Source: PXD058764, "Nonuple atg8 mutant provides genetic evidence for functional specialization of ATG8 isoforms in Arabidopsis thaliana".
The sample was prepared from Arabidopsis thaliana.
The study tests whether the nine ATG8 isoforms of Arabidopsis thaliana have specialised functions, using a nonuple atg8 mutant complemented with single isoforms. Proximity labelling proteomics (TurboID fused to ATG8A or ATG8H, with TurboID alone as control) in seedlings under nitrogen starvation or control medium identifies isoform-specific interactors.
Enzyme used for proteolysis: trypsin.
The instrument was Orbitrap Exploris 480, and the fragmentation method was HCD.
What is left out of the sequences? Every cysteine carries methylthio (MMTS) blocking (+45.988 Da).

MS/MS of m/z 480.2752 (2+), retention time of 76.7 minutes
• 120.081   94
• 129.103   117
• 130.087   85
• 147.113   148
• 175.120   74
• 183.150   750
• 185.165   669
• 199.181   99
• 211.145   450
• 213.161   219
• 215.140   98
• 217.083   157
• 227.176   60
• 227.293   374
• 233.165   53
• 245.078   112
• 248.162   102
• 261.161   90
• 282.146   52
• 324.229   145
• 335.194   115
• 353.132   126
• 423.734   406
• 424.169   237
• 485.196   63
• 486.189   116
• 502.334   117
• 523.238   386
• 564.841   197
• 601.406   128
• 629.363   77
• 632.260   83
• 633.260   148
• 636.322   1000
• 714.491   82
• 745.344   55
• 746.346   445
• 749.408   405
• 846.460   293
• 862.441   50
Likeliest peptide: IPIIVAGCK - near certain
Chemical formula: C43H78N10O10S2
Precursor mass error: +1.5 ppm
Matched intensity: 66%
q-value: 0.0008
Observed mass: 958.536 Da
Order not shown by the fragments: G7-C8
Explained peaks: {"y1-H2O": 129.103, "y1-NH3": 130.087, "y1": 147.113, "a2": 183.150, "internal-IV-CO": 185.165, "internal-II-CO": 199.181, "b2": 211.145, "internal-IV": 213.161, "internal-II": 227.176, "b3": 324.229, "y3": 353.132, "y8 2+": 423.734, "y4": 424.169, "y5": 523.238, "y6": 636.322, "y7": 749.408, "y8": 846.460}